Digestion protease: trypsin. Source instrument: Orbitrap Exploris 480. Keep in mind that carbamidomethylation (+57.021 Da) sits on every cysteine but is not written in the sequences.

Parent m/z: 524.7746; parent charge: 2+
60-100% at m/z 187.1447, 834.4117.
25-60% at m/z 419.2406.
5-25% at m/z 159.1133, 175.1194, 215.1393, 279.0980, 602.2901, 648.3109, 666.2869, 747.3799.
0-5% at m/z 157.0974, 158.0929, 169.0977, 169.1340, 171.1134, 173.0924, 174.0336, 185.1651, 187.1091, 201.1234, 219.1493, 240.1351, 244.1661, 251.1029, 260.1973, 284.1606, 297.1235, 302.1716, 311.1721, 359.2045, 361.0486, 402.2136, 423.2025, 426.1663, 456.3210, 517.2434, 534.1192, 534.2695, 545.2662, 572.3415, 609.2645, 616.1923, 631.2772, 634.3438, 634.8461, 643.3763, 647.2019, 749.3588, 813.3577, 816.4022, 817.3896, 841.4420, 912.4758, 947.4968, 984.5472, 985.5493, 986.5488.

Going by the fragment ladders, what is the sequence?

The precursor m/z of 524.7746 at charge 2+ translates to a neutral mass of 1047.535 Da.

y ions read from the C-terminal end; the starting point is water plus a proton (19.018):
y1 175.1194: +156.1016 = R
y3 419.2406: +244.1212 = tentatively F + P, or L/I + M, order unknown
y4 534.2695: +115.0289 = D
y5 648.3109: +114.0414 = N
y6 747.3799: +99.0690 = V
y7 834.4117: +87.0318 = S
y8 947.4968: +113.0851 = L/I
From the last y ion to the intact peptide (MH+): 101.05 = T

b ladder (N-terminus first), start = proton (1.007):
b2 215.1393: +214.1320 = tentatively L/I + T, order unknown
b3 302.1716: +87.0323 = S

Partial sequence: TLSVND[gap 244.1212]R. Leu and Ile weigh the same, so both are written L.

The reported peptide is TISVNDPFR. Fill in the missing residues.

- PF: calculated 244.121, observed 244.1212
Its calculated mass is 1047.535 Da, and the precursor gives 1047.535.

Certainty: very high, 99%
Identified fragments: y1-NH3+ at 158.0929, internal SV-CO at 159.1133, internal SV-H2O at 169.0977, y1+ at 175.1194, internal SV at 187.1091, a2+ at 187.1447, internal IS at 201.1234, b2+ at 215.1393, b3-H2O+ at 284.1606, b3+ at 302.1716, y3-NH3+ at 402.2136, y3+ at 419.2406, y4-NH3+ at 517.2434, y4+ at 534.2695, y5+ at 648.3109, y6+ at 747.3799, y7-H2O+ at 816.4022, y7-NH3+ at 817.3896, y7+ at 834.4117, y8+ at 947.4968